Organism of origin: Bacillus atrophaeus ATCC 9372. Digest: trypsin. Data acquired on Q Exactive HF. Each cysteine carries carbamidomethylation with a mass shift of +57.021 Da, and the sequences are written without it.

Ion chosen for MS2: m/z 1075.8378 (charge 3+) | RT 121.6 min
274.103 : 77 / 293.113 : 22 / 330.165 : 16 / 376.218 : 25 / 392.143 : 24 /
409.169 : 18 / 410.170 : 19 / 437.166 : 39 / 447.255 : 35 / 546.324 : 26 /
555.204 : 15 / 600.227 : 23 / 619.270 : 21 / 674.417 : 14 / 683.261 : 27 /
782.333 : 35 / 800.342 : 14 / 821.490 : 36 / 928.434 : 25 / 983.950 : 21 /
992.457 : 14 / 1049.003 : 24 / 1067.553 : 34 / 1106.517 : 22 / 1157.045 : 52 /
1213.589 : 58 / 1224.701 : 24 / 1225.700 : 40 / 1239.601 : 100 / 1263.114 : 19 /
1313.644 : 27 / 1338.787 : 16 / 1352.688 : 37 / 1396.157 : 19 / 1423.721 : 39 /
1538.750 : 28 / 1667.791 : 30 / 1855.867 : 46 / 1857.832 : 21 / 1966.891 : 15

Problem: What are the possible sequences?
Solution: SGEYYTVLTDIQGMEDALGDMDFKVAGTAK, 99%

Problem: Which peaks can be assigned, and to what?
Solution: y4 at 376.22, y5 at 447.26, y6 at 546.32, y7 at 674.42, y8 at 821.49, y10 at 1067.55, y12 at 1239.60, y13 at 1352.69, y14 at 1423.72, y15 at 1538.75, y16 at 1667.79, y18 at 1855.87, y18^2 at 928.43, y19^2 at 992.46, y20^2 at 1049.00, y21^2 at 1106.52, y22^2 at 1157.05, y23^2 at 1213.59, y24^2 at 1263.11, y25^2 at 1313.64, b3 at 274.10, b4 at 437.17, b5 at 600.23, b7 at 800.34, y19-17 at 1966.89, y19-17^2 at 983.95, b6-18 at 683.26, b7-18 at 782.33, a4 at 409.17, internal EY at 293.11, internal LTD at 330.17

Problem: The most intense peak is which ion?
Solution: The annotation at m/z 1239.601 is y12, which stands for the last 12 residues (GDMDFKVAGTAK), charge 1+.